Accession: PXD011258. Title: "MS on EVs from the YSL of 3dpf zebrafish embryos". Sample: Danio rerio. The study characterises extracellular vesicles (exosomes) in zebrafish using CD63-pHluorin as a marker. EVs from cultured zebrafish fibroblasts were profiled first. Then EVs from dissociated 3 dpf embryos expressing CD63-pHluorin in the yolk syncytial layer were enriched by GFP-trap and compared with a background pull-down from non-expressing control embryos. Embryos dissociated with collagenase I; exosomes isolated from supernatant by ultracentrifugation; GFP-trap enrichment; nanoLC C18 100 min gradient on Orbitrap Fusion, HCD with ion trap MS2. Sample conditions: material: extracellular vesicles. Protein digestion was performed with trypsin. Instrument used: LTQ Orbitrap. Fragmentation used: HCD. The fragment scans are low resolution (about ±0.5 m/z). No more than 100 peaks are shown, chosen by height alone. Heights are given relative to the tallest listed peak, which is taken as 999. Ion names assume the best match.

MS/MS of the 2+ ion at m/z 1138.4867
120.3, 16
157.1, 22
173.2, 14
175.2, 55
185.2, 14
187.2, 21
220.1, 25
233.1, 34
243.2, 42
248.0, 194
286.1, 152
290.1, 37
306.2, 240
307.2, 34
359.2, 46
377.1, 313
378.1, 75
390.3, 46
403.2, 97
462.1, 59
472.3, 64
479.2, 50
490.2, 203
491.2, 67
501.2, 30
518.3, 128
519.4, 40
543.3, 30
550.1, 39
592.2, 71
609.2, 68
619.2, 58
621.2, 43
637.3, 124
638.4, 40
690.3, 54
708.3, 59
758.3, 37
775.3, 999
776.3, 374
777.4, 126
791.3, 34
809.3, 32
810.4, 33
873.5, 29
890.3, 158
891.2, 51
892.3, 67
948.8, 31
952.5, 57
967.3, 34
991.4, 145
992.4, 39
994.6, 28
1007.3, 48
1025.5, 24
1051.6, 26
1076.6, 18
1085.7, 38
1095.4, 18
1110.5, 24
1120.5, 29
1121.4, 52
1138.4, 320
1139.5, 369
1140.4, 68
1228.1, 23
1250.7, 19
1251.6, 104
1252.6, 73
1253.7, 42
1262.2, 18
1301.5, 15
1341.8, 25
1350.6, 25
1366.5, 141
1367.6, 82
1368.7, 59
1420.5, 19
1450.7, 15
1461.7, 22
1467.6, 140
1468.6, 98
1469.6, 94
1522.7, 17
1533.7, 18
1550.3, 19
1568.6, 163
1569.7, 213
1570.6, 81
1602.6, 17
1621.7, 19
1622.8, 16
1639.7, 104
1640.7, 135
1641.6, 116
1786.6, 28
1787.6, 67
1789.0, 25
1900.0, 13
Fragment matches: 175.2 is y1 +R; 306.2 is y2 +M; 518.3 is y4 +PD; 775.3 is y6 +PC[+57.0215]; 890.3 is y7 +D; 991.4 is y8 +T; 1251.6 is y10 +IF; 1366.5 is y11 +D; 1467.6 is y12 +T; 1568.6 is y13 +T; 1639.7 is y14 +A; 248.0 is b2 +SC[+57.0215]; 377.1 is b3 +E; 490.2 is b4 +L; 637.3 is b5 +F; 708.3 is b6 +A; 809.3 is b7 +T; 1025.5 is b9 +TD; 157.1 is y1-H2O; 403.2 is y3-H2O; 501.2 is y4-NH3; 758.3 is y6-NH3; 1621.7 is y14-H2O; 359.2 is b3-H2O; 472.3 is b4-H2O; 619.2 is b5-H2O; 690.3 is b6-H2O; 791.3 is b7-H2O; 892.3 is b8-H2O; 1007.3 is b9-H2O; 220.1 is a2; 462.1 is a4; 609.2 is a5; 1110.5 is a10; 378.1 is b3 isotope; 491.2 is b4 isotope; 519.4 is y4 isotope; 638.4 is b5 isotope; 776.3 is y6 isotope; 891.2 is y7 isotope; 992.4 is y8 isotope; 1252.6 is y10 isotope; 1367.6 is y11 isotope; 1468.6 is y12 isotope; 1622.8 is y14-H2O isotope
Top hit: SC[+57.0215]ELFATTDIFTDPC[+57.0215]PDMR (high, 99%)
Formula: C96H146N24O34S3
Theoretical neutral mass: 2274.9595 Da
Order not fixed by the main ion series: S1-C2, I10-F11, P14-C15, P16-D17